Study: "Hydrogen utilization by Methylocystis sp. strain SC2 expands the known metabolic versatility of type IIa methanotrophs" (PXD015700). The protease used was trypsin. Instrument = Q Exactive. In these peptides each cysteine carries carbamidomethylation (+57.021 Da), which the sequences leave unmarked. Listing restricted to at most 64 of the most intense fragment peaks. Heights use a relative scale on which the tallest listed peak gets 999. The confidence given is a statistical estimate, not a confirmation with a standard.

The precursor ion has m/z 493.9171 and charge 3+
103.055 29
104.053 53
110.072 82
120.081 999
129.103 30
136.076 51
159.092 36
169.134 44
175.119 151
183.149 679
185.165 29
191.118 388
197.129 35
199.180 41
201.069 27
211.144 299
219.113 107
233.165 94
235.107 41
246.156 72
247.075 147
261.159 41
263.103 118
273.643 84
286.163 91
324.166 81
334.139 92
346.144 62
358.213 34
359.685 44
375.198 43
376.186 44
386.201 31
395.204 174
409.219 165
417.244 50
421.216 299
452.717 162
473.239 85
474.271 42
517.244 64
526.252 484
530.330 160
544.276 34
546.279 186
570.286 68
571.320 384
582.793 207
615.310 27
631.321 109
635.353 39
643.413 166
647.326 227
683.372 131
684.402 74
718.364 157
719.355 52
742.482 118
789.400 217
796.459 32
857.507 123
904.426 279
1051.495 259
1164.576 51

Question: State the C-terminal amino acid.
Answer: It is arginine (R).

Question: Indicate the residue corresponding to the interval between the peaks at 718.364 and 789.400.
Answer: A gap of 71.036 fits alanine (A), residue mass 71.037.

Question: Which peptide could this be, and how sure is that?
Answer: FAPLFDAATHYAR (99%)

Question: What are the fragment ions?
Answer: 175.119 [y1]; 246.156 [y2]; 409.219 [y3]; 546.279 [y4]; 273.643 [y4²⁺]; 647.326 [y5]; 324.166 [y5²⁺]; 718.364 [y6]; 359.685 [y6²⁺]; 789.400 [y7]; 395.204 [y7²⁺]; 904.426 [y8]; 452.717 [y8²⁺]; 1051.495 [y9]; 526.252 [y9²⁺]; 1164.576 [y10]; 582.793 [y10²⁺]; 631.321 [y11²⁺]; 421.216 [y11³⁺]; 219.113 [b2]; 386.201 [y7-H2O²⁺]; 517.244 [y9-H2O²⁺]; 191.118 [a2]; 183.149 [internal PL-CO]; 211.144 [internal PL]; 233.165 [internal LF-CO]; 235.107 [internal YA]; 261.159 [internal LF]; 263.103 [internal FD]; 334.139 [internal FDA]; 358.213 [internal PLF]; 376.186 [internal LFD]; 473.239 [internal PLFD]; 544.276 [internal PLFDA]; 615.310 [internal PLFDAA]; 110.072 [H immonium]; 120.081 [F immonium]; 136.076 [Y immonium]
Likely interfering peptide: APTTAQIIIPVAER, charge 3, m/z 493.96; its peaks: 375.198 [y3]; 474.271 [y4]; 570.286 [b6]; 571.320 [y5]; 683.372 [b7]; 684.402 [y6]; 796.459 [b8]